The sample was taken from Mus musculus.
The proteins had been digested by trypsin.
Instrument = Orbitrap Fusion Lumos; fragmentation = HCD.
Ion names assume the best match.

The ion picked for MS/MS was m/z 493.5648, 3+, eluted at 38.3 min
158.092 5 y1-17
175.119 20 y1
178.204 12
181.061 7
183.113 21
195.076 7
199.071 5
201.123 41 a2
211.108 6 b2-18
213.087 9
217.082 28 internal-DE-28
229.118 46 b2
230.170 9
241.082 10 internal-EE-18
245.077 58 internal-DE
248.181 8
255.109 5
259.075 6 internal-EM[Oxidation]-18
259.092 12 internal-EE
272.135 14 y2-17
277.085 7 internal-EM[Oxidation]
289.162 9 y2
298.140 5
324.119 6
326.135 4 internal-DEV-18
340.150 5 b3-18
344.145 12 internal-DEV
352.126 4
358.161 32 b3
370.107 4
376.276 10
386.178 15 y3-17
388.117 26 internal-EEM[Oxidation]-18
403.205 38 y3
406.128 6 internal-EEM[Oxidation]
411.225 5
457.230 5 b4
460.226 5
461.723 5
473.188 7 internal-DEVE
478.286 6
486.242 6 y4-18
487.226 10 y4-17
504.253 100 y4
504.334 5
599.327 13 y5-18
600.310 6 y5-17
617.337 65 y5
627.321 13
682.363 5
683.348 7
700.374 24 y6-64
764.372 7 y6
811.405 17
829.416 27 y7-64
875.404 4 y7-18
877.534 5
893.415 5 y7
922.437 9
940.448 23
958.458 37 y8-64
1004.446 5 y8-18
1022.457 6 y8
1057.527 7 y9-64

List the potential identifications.
IDEVEEM[Oxidation]LTNNR
Reliability: 99%

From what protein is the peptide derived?
NADH dehydrogenase [ubiquinone] iron-sulfur protein 2, mitochondrial (Ndufs2, Q91WD5), residues 255 to 266.

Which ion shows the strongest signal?
m/z 504.253 is y4: the last 4 residues (TNNR), charge 1+.

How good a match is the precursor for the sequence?
theoretical_mz=493.5646; error=+0.5 ppm.

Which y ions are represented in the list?
y1, y2, y3, y4, y5, y6, y7 and y8.